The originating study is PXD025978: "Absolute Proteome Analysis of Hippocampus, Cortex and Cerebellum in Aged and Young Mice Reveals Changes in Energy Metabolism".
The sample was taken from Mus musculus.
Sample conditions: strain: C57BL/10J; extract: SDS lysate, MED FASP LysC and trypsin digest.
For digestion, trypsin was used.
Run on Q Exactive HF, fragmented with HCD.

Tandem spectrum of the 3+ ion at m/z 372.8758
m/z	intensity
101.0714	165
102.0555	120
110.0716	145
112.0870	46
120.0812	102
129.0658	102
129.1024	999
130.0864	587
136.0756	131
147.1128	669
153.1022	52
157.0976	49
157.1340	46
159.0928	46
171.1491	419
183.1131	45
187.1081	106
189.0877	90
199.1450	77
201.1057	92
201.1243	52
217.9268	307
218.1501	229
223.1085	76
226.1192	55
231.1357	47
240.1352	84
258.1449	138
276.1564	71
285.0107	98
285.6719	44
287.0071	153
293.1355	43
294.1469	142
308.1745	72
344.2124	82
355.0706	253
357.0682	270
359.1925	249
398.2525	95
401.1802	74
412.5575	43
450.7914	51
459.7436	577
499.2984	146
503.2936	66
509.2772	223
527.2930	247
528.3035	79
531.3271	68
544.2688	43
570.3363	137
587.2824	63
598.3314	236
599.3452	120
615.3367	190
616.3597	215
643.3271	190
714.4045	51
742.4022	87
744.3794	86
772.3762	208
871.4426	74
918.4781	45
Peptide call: VVGWRSGVEK
Estimated confidence: 98%
Monoisotopic mass: 1115.6087 Da; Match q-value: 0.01; Protein match: Ribosome maturation protein SBDS (Sbds, P70122); Protein positions: 36-45; Protein's organism: Mus musculus
Peak annotations: 129.1024 (y1-H2O+), 147.1128 (y1+), 130.0864 (y1-NH3+), 459.7436 (y8++), 171.1491 (a2+), 509.2772 (y9++), 258.1449 (y2-H2O+), 102.0555 (E immonium), 742.4022 (b7+), 199.1450 (b2+), 276.1564 (y2+), 714.4045 (a7+), 112.0870 (R-NH3 immonium), 159.0928 (W immonium), 918.4781 (y8+)